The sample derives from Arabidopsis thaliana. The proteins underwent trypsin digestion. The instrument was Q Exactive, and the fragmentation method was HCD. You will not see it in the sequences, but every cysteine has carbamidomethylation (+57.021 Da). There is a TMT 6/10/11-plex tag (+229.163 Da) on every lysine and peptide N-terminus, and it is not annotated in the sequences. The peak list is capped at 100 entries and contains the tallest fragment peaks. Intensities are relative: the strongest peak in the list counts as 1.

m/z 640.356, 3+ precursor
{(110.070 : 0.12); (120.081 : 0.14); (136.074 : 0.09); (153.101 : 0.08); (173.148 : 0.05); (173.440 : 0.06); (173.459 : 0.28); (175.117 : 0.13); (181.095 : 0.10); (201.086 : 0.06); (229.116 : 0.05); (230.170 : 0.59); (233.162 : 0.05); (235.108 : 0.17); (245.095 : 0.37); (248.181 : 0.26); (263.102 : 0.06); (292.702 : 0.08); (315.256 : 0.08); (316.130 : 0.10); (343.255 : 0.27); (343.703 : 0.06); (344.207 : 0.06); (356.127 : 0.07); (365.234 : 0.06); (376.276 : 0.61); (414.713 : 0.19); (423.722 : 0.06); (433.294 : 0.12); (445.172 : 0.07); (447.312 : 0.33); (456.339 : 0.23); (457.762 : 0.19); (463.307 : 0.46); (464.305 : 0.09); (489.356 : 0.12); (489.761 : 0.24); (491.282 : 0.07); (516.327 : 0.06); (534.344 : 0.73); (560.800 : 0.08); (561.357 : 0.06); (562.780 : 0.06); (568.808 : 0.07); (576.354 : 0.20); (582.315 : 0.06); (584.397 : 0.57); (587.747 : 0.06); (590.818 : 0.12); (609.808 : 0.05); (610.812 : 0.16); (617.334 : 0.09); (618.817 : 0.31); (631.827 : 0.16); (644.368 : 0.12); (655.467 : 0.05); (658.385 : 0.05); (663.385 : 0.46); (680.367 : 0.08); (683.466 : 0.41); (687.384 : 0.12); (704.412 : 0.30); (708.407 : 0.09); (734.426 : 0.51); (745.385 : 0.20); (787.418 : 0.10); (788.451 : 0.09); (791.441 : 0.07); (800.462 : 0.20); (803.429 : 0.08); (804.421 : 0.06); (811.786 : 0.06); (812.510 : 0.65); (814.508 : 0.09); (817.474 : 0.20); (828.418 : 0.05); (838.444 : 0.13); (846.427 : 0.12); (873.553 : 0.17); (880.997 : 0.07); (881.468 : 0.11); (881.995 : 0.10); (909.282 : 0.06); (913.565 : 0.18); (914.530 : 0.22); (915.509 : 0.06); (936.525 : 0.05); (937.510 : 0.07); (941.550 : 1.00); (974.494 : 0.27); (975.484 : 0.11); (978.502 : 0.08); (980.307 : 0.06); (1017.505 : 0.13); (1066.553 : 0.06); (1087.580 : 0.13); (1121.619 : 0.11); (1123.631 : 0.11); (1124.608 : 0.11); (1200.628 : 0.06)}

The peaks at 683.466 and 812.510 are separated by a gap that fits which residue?
Peak-to-peak difference 129.044; matches glutamate (E), residue mass 129.043.

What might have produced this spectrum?
1. LIQVEEPM(ox)AEASK (99%)

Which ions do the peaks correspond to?
ion	m/z
b6	941.55
y3	534.34
b5	812.51
y1	376.28
tag ion	230.17
b3	584.40
y5	734.43
y2	463.31
y4	663.39
b4	683.47
b1	343.26
y7(2+)	489.76
b2	456.34
y7-64(2+)	457.76
y6	881.47
int PM(ox)A	316.13
a1	315.26
int EPM(ox)A	445.17
a4	655.47

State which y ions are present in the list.
y1, y2, y3, y4, y5, y6 and y7.

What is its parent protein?
N-terminal acetyltransferase A complex auxiliary subunit NAA15 (NAA15, Q8VZM1), residues 643 to 655 (not unique: other genes encoding it, 2).

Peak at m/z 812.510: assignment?
For m/z 812.510, the assignment is b5: the first 5 residues (LIQVE), charge 1+.